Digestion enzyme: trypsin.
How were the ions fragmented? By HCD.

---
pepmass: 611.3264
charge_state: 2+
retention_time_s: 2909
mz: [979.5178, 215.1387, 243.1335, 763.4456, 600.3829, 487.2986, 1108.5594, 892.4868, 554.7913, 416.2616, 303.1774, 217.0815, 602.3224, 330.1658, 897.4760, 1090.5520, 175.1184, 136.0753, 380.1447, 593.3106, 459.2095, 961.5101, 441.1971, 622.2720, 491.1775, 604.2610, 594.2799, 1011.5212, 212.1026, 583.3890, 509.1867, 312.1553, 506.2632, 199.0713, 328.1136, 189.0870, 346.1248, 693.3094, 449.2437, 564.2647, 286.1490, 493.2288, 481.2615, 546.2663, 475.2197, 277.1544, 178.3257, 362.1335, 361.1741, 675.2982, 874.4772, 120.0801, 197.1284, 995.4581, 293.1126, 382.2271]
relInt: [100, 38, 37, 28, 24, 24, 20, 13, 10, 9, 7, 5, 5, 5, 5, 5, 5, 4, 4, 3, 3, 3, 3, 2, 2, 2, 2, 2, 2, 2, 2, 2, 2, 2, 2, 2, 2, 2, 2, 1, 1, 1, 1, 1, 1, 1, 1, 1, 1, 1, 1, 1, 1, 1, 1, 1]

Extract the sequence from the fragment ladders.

The precursor is at m/z 611.3264, its charge is 2+, and its neutral mass is 1220.638 Da.

Here is the y series, read from the C-terminus and starting from water plus a proton (19.018):
y1 175.1184: +156.1006 = R
y2 303.1774: +128.0590 = Q
y3 416.2616: +113.0842 = L/I
y4 487.2986: +71.0370 = A
y5 600.3829: +113.0843 = L/I
y6 763.4456: +163.0627 = Y
y7 892.4868: +129.0412 = E
y8 979.5178: +87.0310 = S
y9 1108.5594: +129.0416 = E
From the final y ion to the full peptide (MH+): 113.09 = L/I

b ions read from the N-terminal end; the starting point is a proton (1.007):
b2 243.1335: +242.1262 = a gap (could be E + L/I, or K + N, in either order)
b3 330.1658: +87.0323 = S
b4 459.2095: +129.0437 = E
b5 622.2720: +163.0625 = Y

The peptide that matches is IESEYLAIQR, with a calculated mass of 1220.640 Da. Caveat: nothing in these steps tells L from I.

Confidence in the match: 0.99
Fragment ions: imm Y = 136.08, y1 = 175.12, internal ES-CO = 189.09, internal ES-H2O = 199.07, a2 = 215.14, internal ES = 217.08, b2 = 243.13, internal YL = 277.15, y2-NH3 = 286.15, internal EY = 293.11, y2 = 303.18, b3-H2O = 312.16, internal ESE-H2O = 328.11, b3 = 330.17, internal ESE = 346.12, internal SEY-H2O = 362.13, internal SEY = 380.14, y6^2 = 382.23, y3 = 416.26, b4-H2O = 441.20, b4 = 459.21, y8-H2O^2 = 481.26, y4 = 487.30, internal SEYL = 493.23, internal ESEY = 509.19, y9-NH3^2 = 546.27, a5 = 594.28, y5 = 600.38, p-H2O^2 = 602.32, b5-H2O = 604.26, b5 = 622.27, y6 = 763.45, y7-H2O = 874.48, y7 = 892.49, y8-H2O = 961.51, y8 = 979.52, y9-H2O = 1090.55, y9 = 1108.56